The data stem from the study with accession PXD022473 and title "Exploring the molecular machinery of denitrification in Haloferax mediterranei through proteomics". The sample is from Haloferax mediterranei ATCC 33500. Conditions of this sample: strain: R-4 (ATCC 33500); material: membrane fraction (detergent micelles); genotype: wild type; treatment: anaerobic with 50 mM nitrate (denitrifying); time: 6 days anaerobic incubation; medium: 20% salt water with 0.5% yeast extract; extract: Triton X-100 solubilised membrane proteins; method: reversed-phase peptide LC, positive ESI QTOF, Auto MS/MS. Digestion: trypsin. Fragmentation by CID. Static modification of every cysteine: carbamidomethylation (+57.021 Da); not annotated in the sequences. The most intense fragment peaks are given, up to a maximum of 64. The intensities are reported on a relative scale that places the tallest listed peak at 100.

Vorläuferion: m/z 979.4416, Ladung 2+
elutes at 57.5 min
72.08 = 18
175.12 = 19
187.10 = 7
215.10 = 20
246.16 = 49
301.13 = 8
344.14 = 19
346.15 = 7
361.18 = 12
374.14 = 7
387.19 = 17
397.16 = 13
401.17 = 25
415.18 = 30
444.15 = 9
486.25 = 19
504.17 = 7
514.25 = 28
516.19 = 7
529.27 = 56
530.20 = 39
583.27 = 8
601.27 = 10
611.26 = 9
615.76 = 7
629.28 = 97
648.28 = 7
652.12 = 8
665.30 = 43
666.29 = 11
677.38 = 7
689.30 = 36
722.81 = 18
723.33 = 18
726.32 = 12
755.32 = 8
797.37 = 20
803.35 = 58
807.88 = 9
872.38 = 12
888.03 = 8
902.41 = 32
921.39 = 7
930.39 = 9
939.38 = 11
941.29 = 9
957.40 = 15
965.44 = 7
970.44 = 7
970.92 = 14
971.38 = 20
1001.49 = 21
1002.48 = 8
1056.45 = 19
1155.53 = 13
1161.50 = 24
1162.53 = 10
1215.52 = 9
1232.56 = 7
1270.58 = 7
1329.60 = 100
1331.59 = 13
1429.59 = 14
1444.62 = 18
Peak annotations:
* 175.12 = y1
* 246.16 = y2
* 361.18 = y3
* 529.27 = y5
* 689.30 = y6
* 803.35 = y7
* 902.41 = y8
* 1001.49 = y9
* 1161.50 = y10
* 1232.56 = y11
* 1329.60 = y12
* 665.30 = y12²⁺
* 1444.62 = y13
* 722.81 = y13²⁺
* 807.88 = y15²⁺
* 872.38 = y16²⁺
* 215.10 = b2
* 344.14 = b3
* 401.17 = b4
* 514.25 = b5
* 629.28 = b6
* 726.32 = b7
* 797.37 = b8
* 957.40 = b9
* 1056.45 = b10
* 1155.53 = b11
* 1429.59 = b13
* 1215.52 = y11-NH3
* 921.39 = y17-NH3²⁺
* 611.26 = b6-H2O
* 939.38 = b9-H2O
* 187.10 = a2
* 970.44 = parent-H2O²⁺
* 970.92 = parent-NH3²⁺
* 374.14 = internal VNC
* 415.18 = internal DEGL
* 444.15 = internal DPAC
* 72.08 = imm V
Candidates:
1. VDEGLDPACVVNCPADAR, probability 99%
PTMs: only the fixed ones
Monoisotopic mass: 1956.8670 Da
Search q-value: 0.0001
Protein's organism: Haloferax mediterranei
Neutral mass: 1956.869 Da
Residues whose order the peaks leave open: V1-D2, P14-A15